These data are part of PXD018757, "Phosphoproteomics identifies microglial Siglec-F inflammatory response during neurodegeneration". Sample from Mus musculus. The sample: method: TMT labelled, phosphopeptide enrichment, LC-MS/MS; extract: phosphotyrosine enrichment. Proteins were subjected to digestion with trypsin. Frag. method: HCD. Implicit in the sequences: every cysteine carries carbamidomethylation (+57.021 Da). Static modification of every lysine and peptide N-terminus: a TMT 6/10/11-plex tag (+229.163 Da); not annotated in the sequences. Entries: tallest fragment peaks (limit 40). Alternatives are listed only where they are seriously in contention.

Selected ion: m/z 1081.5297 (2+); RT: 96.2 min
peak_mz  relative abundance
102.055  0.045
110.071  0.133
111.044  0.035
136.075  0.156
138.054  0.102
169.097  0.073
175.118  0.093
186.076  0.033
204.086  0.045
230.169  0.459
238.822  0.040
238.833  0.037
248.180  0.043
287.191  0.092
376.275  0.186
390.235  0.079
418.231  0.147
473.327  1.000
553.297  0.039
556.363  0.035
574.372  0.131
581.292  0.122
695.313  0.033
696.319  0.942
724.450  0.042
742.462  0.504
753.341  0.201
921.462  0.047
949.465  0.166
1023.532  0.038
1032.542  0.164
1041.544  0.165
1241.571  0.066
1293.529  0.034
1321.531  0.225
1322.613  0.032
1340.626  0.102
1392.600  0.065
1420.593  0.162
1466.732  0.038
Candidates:
  GMYDGPVY(+79.97)EVPATPK, confident, 99%
Modified residues: phosphorylation on Y8; Chemical formula: C90[13C]8H151N18[15N]2O30PS; Calculated monoisotopic mass: 2161.0572 Da; Mass error: -5.7 ppm; Bonds covered: 11 of 14; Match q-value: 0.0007; Protein: Dihydropyrimidinase-related protein 1 (Crmp1, P97427); Location: 497-511; Protein's organism: Mus musculus; Precursor neutral mass: 2161.045 Da; Order not fixed by the main ion series: P6-V7, Y8-E9, P11-A12
Marked peaks:
y1: 376.275
y2: 473.327
y3: 574.372
y5: 742.462
y11: 1466.732
b1: 287.191
b2: 418.231
b3: 581.292
b4: 696.319
b5: 753.341
b7: 949.465
b9: 1321.531
b10: 1420.593
y3-18: 556.363
y5-18: 724.450
a2: 390.235
a3: 553.297
a7: 921.462
a9: 1293.529
a10: 1392.600
prec-98^2: 1032.542
internal PA: 169.097
Imm-E: 102.055
Imm-Y: 136.075
intact tag: 230.169